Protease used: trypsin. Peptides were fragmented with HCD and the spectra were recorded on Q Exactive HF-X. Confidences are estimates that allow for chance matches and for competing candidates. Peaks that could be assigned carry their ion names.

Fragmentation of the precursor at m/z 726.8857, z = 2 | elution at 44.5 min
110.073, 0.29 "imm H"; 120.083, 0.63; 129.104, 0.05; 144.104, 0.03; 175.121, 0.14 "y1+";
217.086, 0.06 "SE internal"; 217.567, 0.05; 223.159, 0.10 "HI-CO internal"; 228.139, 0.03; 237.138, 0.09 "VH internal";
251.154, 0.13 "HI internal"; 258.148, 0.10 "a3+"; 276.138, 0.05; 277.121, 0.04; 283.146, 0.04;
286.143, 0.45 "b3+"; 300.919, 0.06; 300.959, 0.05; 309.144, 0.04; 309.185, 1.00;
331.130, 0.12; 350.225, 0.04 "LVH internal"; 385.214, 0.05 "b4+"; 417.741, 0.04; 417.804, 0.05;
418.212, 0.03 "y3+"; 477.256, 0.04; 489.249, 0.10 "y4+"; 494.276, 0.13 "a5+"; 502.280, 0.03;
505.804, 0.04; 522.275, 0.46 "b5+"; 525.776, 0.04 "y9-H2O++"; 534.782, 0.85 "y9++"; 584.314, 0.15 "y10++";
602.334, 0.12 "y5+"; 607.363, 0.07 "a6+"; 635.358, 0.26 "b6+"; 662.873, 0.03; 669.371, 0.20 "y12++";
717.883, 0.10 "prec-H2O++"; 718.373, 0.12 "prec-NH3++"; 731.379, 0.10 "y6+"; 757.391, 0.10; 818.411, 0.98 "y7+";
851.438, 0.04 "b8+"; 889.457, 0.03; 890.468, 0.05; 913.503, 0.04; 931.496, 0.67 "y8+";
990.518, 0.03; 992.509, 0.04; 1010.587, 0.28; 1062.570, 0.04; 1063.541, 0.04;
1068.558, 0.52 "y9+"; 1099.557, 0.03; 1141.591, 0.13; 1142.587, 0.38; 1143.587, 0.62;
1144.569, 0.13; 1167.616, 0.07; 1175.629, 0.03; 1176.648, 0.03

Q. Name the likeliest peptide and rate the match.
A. DGLVHISELANER, 99%

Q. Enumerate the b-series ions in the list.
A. b3, b4, b5, b6 and b8.

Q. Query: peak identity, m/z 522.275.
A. mz=522.275; ion=b5+; description=the first 5 residues (DGLVH), charge 1+

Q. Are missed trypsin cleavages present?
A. The peptide contains none.